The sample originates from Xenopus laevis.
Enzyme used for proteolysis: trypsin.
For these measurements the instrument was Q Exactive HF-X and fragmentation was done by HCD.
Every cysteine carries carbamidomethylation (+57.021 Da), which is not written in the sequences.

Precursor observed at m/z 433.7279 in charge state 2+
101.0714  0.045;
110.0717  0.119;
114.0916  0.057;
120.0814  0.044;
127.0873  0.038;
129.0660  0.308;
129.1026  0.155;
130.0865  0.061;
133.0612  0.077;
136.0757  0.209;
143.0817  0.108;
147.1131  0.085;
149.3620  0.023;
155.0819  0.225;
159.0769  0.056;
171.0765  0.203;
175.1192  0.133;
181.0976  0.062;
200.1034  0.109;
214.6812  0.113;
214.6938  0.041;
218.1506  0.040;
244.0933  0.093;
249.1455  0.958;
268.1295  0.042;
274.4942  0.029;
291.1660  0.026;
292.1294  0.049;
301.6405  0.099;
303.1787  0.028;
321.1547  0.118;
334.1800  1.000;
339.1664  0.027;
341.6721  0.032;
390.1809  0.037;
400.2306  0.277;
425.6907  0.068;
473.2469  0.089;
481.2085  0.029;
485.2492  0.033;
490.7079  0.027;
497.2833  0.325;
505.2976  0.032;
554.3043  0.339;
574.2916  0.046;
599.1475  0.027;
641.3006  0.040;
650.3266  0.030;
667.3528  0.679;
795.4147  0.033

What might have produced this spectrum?
AGAP[+15.9949]GPPGAR (very likely, 90%)

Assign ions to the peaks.
m/z 101.0714: a2
m/z 127.0873: int(GP-CO)
m/z 129.0660: b2
m/z 143.0817: int(P[+15.9949]G-CO)
m/z 155.0819: int(GP)
m/z 171.0765: int(P[+15.9949]G)
m/z 175.1192: y1
m/z 200.1034: b3
m/z 249.1455: y5^2
m/z 268.1295: int(P[+15.9949]GP)
m/z 303.1787: y3
m/z 334.1800: y7^2
m/z 339.1664: int(AP[+15.9949]GP)
m/z 400.2306: y4
m/z 497.2833: y5
m/z 554.3043: y6
m/z 650.3266: y7-NH3
m/z 667.3528: y7
m/z 795.4147: y9

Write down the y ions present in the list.
y1, y3, y4, y5, y6, y7 and y9.

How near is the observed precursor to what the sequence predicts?
The m/z should be 433.7276 in theory, so the error is +0.7 ppm.